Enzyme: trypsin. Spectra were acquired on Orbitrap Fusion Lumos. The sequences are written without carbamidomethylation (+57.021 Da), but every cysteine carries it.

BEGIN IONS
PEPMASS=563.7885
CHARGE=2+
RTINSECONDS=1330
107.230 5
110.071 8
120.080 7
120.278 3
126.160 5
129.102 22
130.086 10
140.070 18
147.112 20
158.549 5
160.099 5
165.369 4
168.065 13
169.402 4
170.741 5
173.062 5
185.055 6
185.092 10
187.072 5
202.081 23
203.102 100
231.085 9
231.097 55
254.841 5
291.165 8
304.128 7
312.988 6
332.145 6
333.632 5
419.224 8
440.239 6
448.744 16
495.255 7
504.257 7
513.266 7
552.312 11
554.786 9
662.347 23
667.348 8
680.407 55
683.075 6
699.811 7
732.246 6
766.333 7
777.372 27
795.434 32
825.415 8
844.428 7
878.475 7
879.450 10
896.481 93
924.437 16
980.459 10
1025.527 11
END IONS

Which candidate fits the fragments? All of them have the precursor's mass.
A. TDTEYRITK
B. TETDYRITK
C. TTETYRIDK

Best fit: B
b and y ions matched: 6 for A, 11 for B and 7 for C.

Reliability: 99%
What each peak is:
129.102 → y1-H2O
130.086 → y1-NH3
147.112 → y1
203.102 → a2
231.097 → b2
332.145 → b3
448.744 → y7(2+)
504.257 → y8-H2O(2+)
513.266 → y8(2+)
554.786 → precursor-H2O(2+)
680.407 → y5
766.333 → b6
795.434 → y6
878.475 → y7-H2O
879.450 → y7-NH3
896.481 → y7
980.459 → b8
1025.527 → y8